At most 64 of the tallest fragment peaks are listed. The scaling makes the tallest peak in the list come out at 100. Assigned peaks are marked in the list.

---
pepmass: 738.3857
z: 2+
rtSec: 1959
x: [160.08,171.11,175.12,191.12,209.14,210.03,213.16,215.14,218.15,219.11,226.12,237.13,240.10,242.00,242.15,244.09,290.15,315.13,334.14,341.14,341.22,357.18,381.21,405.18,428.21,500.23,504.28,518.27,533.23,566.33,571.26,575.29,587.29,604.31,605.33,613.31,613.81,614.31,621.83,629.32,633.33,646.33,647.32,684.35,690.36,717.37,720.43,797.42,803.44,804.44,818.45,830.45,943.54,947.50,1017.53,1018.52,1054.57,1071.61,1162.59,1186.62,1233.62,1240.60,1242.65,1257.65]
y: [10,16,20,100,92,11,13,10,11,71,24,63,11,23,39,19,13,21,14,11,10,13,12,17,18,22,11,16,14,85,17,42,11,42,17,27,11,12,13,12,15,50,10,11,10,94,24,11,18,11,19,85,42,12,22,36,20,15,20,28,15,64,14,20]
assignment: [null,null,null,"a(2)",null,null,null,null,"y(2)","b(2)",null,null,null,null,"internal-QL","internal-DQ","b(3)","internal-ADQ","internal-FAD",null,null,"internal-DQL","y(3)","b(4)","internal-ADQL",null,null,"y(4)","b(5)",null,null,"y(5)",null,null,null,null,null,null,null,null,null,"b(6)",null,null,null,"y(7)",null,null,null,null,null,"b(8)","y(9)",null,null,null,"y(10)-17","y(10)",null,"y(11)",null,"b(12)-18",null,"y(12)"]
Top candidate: AFADQLIAAGHYAK, 99%
Modified residues: none | Formula: C68H102N18O19 | Calculated mass: 1474.7569 Da | Error: -0.0 ppm | Explained intensity: 50% | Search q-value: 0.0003 | Protein match: Spectrin alpha chain, non-erythrocytic 1 (SPTAN1, Q13813) | Cleavage: one end was not made by the enzyme

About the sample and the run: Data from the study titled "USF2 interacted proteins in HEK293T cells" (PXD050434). The sample analysed here came from Homo sapiens. Experimental condition: strain: HEK293T; material: cells; genotype: overexpression of GFP-USF2; treatment: GFP-Trap pull-down (bait GFP-USF2); extract: GFP-Trap eluate. Proteolysis: trypsin. MS2 spectra: HCD, acquired on Orbitrap Exploris 240.